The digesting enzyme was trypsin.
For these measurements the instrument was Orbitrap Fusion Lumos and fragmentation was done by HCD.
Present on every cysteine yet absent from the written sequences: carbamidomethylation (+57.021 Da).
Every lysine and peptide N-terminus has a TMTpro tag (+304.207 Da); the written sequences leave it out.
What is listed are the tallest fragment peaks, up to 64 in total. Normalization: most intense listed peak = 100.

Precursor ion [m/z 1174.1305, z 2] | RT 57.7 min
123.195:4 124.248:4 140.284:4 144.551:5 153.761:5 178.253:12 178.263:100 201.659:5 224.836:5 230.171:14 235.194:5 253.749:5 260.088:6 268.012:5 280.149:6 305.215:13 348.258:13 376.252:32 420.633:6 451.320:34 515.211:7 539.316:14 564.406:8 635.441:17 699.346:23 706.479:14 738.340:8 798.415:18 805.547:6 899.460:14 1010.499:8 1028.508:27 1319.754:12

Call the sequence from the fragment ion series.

Precursor m/z 1174.1305, charge 2+, neutral mass 2346.246 Da.

y-ion series, C-terminus onward, starting at 19.018 (water plus a proton):
y1 451.320: +432.302 = K(+304.21)
y2 564.406: +113.086 = L/I
y3 635.441: +71.035 = A
y4 706.479: +71.038 = A
y5 805.547: +99.068 = V
y? 1319.754: +514.207 = an open gap
Final y -> MH+: 1027.50 = an open gap

The b series goes from the N-terminus, and its starting value is a proton (1.007):
b1 376.252: +375.245 = A with the terminal +304.21
b2 539.316: +163.064 = Y
b3 699.346: +160.030 = C(+57.02)
b4 798.415: +99.069 = V
b5 899.460: +101.045 = T
b6 1028.508: +129.048 = E

So far the sequence reads AYCVTE<gap 514.207>VAALK, with masses in place of the unread parts. Leu and Ile weigh the same, so both are written L.

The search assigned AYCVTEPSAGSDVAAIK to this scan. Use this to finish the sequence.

514.207 Da is PSAGSD, whose residues add up to 514.202.
Total: 2346.239 Da calculated, 2346.246 Da from the precursor.

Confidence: almost certain, 99%
Marked peaks:
451.320,y1
564.406,y2
635.441,y3
706.479,y4
805.547,y5
1319.754,y11
376.252,b1
539.316,b2
699.346,b3
798.415,b4
899.460,b5
1028.508,b6
1010.499,b6-H2O
348.258,a1
260.088,int. GSD
515.211,int. PSAGSD
305.215,tag ion